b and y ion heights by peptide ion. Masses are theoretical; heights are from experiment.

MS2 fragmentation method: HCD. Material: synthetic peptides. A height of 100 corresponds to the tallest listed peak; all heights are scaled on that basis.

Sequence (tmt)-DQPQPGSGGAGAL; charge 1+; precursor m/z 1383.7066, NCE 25
* 698.3671   100 <b4>
* 686.3468   53 <y9>
* 911.4581   53 <y11>
* 473.2557   25 <b2>
* 1252.6119   24 <b12>
* 1124.5533   19 <b10>
* 939.4733   17 <b7>
* 1039.5167   11 <y12>
* 996.4948   10 <b8>
* 345.1971   9 <b1>
* 1053.5162   9 <b9>
* 1181.5748   9 <b11>
* 852.4413   7 <b6>
* 570.3085   6 <b3>
* 795.4199   3 <b5>
* 814.4053   1 <y10>

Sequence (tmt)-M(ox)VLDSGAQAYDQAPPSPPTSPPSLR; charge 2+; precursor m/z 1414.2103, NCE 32
* 1232.6633   100 <y12>
* 951.5258   72 <y9>
* 569.3406   38 <y5>
* 704.3850   31 <b4>
* 1431.7590   20 <y14>
* 656.3726   15 <y6>
* 1047.5342   14 <b8>
* 1303.7004   14 <y13>
* 1595.7573   14 <b13>
* 1135.6106   12 <y11>
* 377.2056   11 <b1>
* 1396.6616   11 <b11>
* 476.2740   9 <b2>
* 589.3581   9 <b3>
* 854.4730   9 <y8>
* 175.1190   8 <y1>
* 1118.5713   8 <b9>
* 1524.7202   6 <b12>
* 472.2878   5 <y4>
* 791.4171   5 <b5>
* 848.4385   5 <b6>
* 919.4756   5 <b7>
* 1038.5579   5 <y10>

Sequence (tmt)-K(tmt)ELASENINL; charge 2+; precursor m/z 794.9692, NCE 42
* 615.8583   100 <b7^2+>
* 558.8369   97 <b6^2+>
* 494.3156   55 <b5^2+>
* 716.4707   20 <b2>
* 587.4281   18 <b1>
* 1230.7095   14 <b7>
* 246.1448   12 <y2>
* 829.5547   12 <b3>
* 900.5919   11 <b4>
* 1116.6665   8 <b6>
* 672.4004   7 <b8^2+>
* 987.6239   7 <b5>
* 132.1019   4 <y1>
* 729.4219   2 <b9^2+>

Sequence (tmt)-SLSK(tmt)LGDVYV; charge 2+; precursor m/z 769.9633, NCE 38
* 580.3580   100 <b7^2+>
* 629.8922   19 <b8^2+>
* 711.4238   10 <b9^2+>
* 317.2022   5 <b1>
* 430.2863   4 <b2>
* 494.3338   4 <b5^2+>
* 281.1496   3 <y2>
* 522.8445   3 <b6^2+>
* 517.3184   2 <b3>
* 1109.6404   2 <y8>
* 1159.7087   2 <b7>
* 874.5762   1 <b4>